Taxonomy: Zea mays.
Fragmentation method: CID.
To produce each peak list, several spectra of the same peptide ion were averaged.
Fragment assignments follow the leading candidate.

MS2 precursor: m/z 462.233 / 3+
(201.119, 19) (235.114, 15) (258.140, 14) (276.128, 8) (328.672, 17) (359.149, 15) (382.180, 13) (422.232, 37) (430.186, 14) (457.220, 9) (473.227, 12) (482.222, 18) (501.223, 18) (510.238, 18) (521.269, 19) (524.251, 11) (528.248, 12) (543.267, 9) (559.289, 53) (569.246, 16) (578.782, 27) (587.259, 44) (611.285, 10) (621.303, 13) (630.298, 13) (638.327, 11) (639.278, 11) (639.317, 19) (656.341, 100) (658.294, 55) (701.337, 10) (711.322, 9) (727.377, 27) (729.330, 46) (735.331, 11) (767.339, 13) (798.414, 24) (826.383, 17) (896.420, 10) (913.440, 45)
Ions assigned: 201.119 -> a2, 235.114 -> internal PH, 258.140 -> y2-NH3, 276.128 -> internal FQ, 328.672 -> y5++, 359.149 -> internal DKD, 382.180 -> internal PHF, 422.232 -> y3, 430.186 -> internal DKDA, 457.220 -> y8++, 482.222 -> b9++, 510.238 -> internal PHFQ, 521.269 -> y9++, 559.289 -> y4, 569.246 -> b5-H2O, 578.782 -> y10++, 587.259 -> b5, 630.298 -> a6, 639.317 -> y5-NH3, 656.341 -> y5, 658.294 -> b6, 701.337 -> a7, 711.322 -> b7-H2O, 727.377 -> y6, 729.330 -> b7, 798.414 -> y7, 826.383 -> b8, 896.420 -> y8-NH3, 913.440 -> y8
Candidate sequences:
  DLDKDAAPHFQK (99%)
Residues the ladder does not order: D1-L2, F10-K12